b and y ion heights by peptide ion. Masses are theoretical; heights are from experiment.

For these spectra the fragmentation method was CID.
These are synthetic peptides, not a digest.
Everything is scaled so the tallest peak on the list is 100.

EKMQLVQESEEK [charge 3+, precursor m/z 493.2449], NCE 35
147.113	2	y1
195.096	1	b3++
246.619	1	y4++
258.145	4	b2
259.126	1	b4++
276.155	9	y2
311.140	5	y5++
315.668	2	b5++
365.202	15	b6++
375.169	38	y6++
405.198	4	y3
424.703	17	y7++
429.231	8	b7++
481.245	58	y8++
492.230	1	y4
517.244	1	b4
537.268	1	b9++
545.275	4	y9++
601.790	4	b10++
610.795	10	y10++
621.273	36	y5
630.328	8	b5
666.311	3	b11++
729.396	5	b6
749.331	100	y6
848.400	4	y7
857.455	1	b7
961.484	1	y8
986.498	1	b8

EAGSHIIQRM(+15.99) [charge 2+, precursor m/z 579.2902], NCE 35
166.053	4	y1
201.087	4	b2
258.108	11	b3
298.145	1	b6++
322.154	30	y2
345.140	2	b4
407.224	40	y6++
450.213	59	y3
479.250	46	y8++
482.199	29	b5
496.767	60	b9++
563.297	100	y4
595.283	28	b6
676.381	40	y5
708.367	23	b7
813.440	16	y6
836.426	9	b8
900.472	1	y7
957.493	5	y8
992.527	11	b9

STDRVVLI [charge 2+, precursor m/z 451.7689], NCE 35
132.102	5	y1
189.087	2	b2
245.186	65	y2
280.145	1	b5++
300.216	1	y5++
304.114	1	b3
329.680	4	b6++
344.254	4	y3
386.222	47	b7++
408.253	2	y7++
460.215	1	b4
559.283	6	b5
599.424	1	y5
658.352	100	b6
714.451	9	y6
771.436	54	b7
815.499	1	y7

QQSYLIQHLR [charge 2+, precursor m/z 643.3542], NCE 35
257.124	10	b2
288.203	23	y2
333.706	4	y5++
344.156	5	b3
390.248	3	y6++
425.262	57	y3
507.220	7	b4
515.296	52	y8++
553.320	100	y4
556.298	8	b9++
579.325	22	y9++
620.304	32	b5
666.405	68	y5
733.388	12	b6
779.489	37	y6
861.446	9	b7
942.552	22	y7
998.505	7	b8
1029.584	51	y8
1111.589	19	b9
1157.643	2	y9

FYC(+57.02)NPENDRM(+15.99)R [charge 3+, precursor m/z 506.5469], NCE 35
175.119	1	y1
239.631	1	y3++
297.145	1	y4++
311.139	6	b2
322.154	1	y2
354.166	1	y5++
418.688	1	y6++
467.214	8	y7++
471.170	3	b3
478.255	1	y3
524.235	13	y8++
585.213	1	b4
593.282	1	y4
604.251	100	y9++
682.265	1	b5
685.782	10	y10++
707.325	1	y5
811.308	1	b6
836.368	1	y6
925.351	1	b7
933.421	1	y7
1040.378	1	b8
1196.479	1	b9

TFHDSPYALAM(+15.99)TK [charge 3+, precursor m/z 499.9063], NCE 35
147.113	1	y1
198.102	1	y3++
248.160	3	y2
249.123	1	b2
251.108	1	b4++
290.162	33	y5++
325.681	24	y6++
343.151	8	b6++
386.182	3	b3
395.196	15	y3
407.212	6	y7++
424.682	47	b7++
455.739	7	y8++
460.201	75	b8++
466.233	100	y4
516.743	72	b9++
552.261	16	b10++
556.768	1	y10++
579.317	65	y5
588.241	5	b5
625.779	7	b11++
650.354	51	y6
676.303	5	b12++
685.294	4	b6
813.417	3	y7
848.357	21	b7
919.394	27	b8
1032.479	1	b9

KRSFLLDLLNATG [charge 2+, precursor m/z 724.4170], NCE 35
248.124	1	y3
285.203	2	b2
362.167	4	y4
372.235	1	b3
373.240	1	b6++
430.753	3	b7++
475.251	3	y5
487.295	10	b8++
519.304	5	b4
543.837	6	b9++
588.335	24	y6
600.859	32	b10++
632.388	13	b5
636.377	90	b11++
660.370	3	y12++
686.901	100	b12++
703.362	5	y7
745.472	31	b6
816.446	4	y8
860.499	86	b7
929.530	2	y9
973.583	26	b8
1076.599	1	y10
1086.667	47	b9
1163.631	1	y11
1200.710	7	b10
1271.747	4	b11
1319.732	4	y12

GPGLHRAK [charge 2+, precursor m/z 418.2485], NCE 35
155.081	18	b2
212.103	20	b3
218.150	20	y2
256.159	4	y4++
309.677	31	b6++
312.701	6	y5++
325.187	24	b4
341.211	93	y6++
374.251	51	y3
389.738	73	y7++
462.246	16	b5
511.310	100	y4
618.347	7	b6
624.394	12	y5
681.415	58	y6
689.384	20	b7

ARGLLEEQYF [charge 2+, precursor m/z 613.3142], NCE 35
228.146	2	b2
285.167	1	b3
320.692	1	b6++
329.150	32	y2
385.214	1	b7++
398.251	6	b4
449.243	6	b8++
457.208	10	y3
511.335	17	b5
530.775	100	b9++
586.251	9	y4
640.378	22	b6
715.293	6	y5
769.420	14	b7
828.377	3	y6
897.479	55	b8
941.461	1	y7
998.483	3	y8
1060.542	17	b9
1154.584	1	y9